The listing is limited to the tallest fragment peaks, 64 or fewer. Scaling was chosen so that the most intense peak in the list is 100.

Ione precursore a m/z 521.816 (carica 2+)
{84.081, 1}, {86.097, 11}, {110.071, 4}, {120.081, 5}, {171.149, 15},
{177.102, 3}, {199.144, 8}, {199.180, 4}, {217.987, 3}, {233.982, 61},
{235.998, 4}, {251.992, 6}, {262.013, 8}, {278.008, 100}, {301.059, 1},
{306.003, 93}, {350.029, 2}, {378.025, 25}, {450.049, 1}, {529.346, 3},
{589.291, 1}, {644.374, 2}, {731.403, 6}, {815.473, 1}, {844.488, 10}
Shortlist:
1. VVLSDLQIR, very likely
PTMs: none | Molecular formula: C46H83N13O14 | Monoisotopic mass: 1041.6182 Da | Share of listed intensity explained: 14% | Bond coverage: 4 of 8 | Protein: Bromodomain adjacent to zinc finger domain protein 2A (Baz2a, Q91YE5) | Species: Mus musculus | Measured neutral mass: 1041.617 Da | Order not shown by the fragments: L6-R9
Assigned peaks:
{84.081, 1} "?", {86.097, 11} "immonium L/I", {110.071, 4} "?", {120.081, 5} "?", {171.149, 15} "a2",
{177.102, 3} "?", {199.144, 8} "b2", {199.180, 4} "?", {217.987, 3} "?", {233.982, 61} "?",
{235.998, 4} "?", {251.992, 6} "?", {262.013, 8} "?", {278.008, 100} "?", {301.059, 1} "?",
{306.003, 93} "?", {350.029, 2} "?", {378.025, 25} "?", {450.049, 1} "?", {529.346, 3} "y4",
{589.291, 1} "?", {644.374, 2} "y5", {731.403, 6} "y6", {815.473, 1} "?", {844.488, 10} "y7"

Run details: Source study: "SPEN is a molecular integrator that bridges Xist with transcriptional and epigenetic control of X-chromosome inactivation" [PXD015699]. Sample organism: Mus musculus. Digestion enzyme: trypsin. Acquisition: HCD on Q Exactive HF-X.